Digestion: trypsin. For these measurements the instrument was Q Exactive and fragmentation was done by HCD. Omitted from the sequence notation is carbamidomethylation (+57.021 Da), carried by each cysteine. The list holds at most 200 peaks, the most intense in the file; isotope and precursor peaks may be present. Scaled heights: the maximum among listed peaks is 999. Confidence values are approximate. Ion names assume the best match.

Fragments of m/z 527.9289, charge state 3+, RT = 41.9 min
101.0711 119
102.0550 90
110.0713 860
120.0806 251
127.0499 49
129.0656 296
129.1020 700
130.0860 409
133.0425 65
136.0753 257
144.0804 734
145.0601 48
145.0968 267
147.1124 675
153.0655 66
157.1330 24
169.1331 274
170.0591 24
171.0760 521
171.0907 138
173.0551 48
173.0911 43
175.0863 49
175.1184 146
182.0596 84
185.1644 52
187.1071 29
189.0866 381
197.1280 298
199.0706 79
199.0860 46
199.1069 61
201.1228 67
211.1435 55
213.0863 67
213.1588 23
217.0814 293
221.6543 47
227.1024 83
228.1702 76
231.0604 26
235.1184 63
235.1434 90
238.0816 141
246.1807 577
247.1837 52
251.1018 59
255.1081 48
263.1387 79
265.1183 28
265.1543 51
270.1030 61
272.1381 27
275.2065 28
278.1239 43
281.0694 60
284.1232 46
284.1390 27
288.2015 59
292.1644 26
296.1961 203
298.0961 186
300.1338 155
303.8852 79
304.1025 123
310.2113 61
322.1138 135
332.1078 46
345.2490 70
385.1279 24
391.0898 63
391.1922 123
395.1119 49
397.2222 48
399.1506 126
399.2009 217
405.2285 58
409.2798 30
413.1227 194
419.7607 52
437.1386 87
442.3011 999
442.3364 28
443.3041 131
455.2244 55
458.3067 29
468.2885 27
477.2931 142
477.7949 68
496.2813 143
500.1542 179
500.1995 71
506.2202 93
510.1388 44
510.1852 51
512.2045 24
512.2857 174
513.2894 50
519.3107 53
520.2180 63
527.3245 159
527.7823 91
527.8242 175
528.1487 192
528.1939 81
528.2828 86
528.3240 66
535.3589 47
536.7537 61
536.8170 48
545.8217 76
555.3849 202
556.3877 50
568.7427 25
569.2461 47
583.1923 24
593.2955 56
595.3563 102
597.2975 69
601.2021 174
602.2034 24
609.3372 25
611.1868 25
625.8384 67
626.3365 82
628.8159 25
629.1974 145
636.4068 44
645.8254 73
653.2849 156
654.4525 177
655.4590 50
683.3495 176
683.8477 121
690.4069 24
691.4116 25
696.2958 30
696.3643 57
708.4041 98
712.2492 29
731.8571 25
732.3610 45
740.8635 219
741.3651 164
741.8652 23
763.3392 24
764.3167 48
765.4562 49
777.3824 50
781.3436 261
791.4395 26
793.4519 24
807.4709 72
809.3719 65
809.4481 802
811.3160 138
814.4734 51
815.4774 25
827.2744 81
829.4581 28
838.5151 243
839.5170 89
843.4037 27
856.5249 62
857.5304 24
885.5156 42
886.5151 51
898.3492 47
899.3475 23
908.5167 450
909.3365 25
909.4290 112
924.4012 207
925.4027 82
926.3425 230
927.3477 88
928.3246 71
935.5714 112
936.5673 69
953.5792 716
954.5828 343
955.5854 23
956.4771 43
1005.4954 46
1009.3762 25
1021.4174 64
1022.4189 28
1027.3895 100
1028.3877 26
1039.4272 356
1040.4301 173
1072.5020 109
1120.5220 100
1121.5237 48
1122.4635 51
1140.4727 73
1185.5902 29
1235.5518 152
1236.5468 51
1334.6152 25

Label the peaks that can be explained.
110.0713	imm(H)
129.1020	y1-H2O+
130.0860	y1-NH3+
133.0425	imm(C(cam))
147.1124	y1+
189.0866	a2+
199.0706	b2-H2O+
217.0814	b2+
221.6543	y4++
228.1702	y2-H2O+
246.1807	y2+
247.1837	y2+ M+1
296.1961	int(PVV)
310.2113	int(VLP)
332.1078	b3+
345.2490	y3+
391.0898	int(DDC)
399.2009	int(PW(ox)V)
409.2798	int(VLPV)
413.1227	int(DCH)
442.3011	y4+
443.3041	y4+ M+1
477.2931	y8++
477.7949	y8++ M+1
512.2857	int(PW(ox)VL)
513.2894	int(PW(ox)VL) M+1
528.1487	int(DDCH)
545.8217	y9++
555.3849	y5+
556.3877	y5+ M+1
601.2021	a5+
602.2034	a5+ M+1
609.3372	int(PW(ox)VLP)
611.1868	b5-H2O+
625.8384	y10++
626.3365	y10++ M+1
629.1974	b5+
654.4525	y6+
655.4590	y6+ M+1
683.3495	y11++
683.8477	y11++ M+1
708.4041	int(PW(ox)VLPV)
731.8571	y12-H2O++
732.3610	y12-H2O++ M+1
740.8635	y12++
741.3651	y12++ M+1
741.8652	y12++ M+2
856.5249	y7+
857.5304	y7+ M+1
928.3246	b7+
953.5792	y8+
954.5828	y8+ M+1
955.5854	y8+ M+2
1009.3762	b8-H2O+
1027.3895	b8+
1028.3877	b8+ M+1
1122.4635	b9-H2O+
1140.4727	b9+

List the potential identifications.
TDDCHPW(ox)VLPVVK
Match probability: 0.90